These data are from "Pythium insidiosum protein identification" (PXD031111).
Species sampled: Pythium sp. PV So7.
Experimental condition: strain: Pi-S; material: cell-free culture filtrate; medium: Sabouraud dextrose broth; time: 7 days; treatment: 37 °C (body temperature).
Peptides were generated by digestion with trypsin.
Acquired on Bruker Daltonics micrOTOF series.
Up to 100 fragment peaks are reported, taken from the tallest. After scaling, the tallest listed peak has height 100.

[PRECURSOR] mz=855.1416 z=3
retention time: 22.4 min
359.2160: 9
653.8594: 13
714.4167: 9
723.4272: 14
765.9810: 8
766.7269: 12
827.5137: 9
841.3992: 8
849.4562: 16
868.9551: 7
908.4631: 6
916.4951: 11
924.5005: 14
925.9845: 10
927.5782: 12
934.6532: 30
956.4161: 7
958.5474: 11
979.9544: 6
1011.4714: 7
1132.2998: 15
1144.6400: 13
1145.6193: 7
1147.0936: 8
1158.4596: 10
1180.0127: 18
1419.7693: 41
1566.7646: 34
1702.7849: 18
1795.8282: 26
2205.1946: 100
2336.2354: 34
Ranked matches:
- VKMPAGSKPNQPAIWMLNAQILR (high, 90%)
Calculated monoisotopic mass: 2562.3927 Da
Backbone bonds with an ion: 7 of 22
Precursor neutral mass: 2562.403 Da
Order not fixed by the main ion series: V1-K2, P4-A13, N18-R23
Labelled peaks:
ion	m/z
y20	2205.1946
b14	1419.7693
y21	2336.2354
p-NH3(3+)	849.4562
y9	1144.6400
b13(2+)	653.8594
y8	958.5474
b17-H2O(2+)	916.4951
b3	359.2160
y6	714.4167
y7	827.5137
b16(2+)	868.9551